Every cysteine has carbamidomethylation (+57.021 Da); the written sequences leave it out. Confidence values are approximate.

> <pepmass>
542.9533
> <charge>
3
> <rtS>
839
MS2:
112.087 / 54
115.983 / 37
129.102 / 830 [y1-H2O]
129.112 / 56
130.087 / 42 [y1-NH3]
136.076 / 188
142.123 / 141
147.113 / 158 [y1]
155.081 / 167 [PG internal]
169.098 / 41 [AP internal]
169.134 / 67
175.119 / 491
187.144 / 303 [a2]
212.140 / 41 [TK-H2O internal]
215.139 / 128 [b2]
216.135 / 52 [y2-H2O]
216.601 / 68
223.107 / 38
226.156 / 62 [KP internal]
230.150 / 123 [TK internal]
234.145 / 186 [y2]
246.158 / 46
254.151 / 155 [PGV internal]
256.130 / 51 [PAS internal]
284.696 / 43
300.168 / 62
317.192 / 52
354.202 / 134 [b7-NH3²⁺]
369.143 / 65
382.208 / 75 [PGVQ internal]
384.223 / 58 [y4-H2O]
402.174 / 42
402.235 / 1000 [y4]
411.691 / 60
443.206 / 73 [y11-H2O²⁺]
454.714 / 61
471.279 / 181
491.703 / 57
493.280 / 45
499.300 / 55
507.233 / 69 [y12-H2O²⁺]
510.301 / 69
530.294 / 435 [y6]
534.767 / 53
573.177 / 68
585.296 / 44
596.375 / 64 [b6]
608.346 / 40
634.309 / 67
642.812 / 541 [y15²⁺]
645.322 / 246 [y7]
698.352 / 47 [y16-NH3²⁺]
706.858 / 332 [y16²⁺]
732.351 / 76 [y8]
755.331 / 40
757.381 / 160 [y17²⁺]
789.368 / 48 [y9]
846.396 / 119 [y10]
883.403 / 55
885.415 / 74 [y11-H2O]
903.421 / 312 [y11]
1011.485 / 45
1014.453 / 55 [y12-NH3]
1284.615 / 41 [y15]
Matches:
1. LTKPGVQGGGSDGAPASK [99%]
Mods: none | Chemical formula: C68H115N21O25 | Calculated monoisotopic mass: 1625.8373 Da | Bonds covered: 13 of 17 | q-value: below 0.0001 | Protein's organism: Frankia alni | Order not shown by the fragments: P4-V6, G13-A14, P15-A16

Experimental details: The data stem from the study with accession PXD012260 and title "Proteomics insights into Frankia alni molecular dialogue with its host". The sample was sourced from Frankia alni ACN14a. Experimental condition: strain: ACN14a. The digestion used trypsin. What were the spectra measured on? Q Exactive.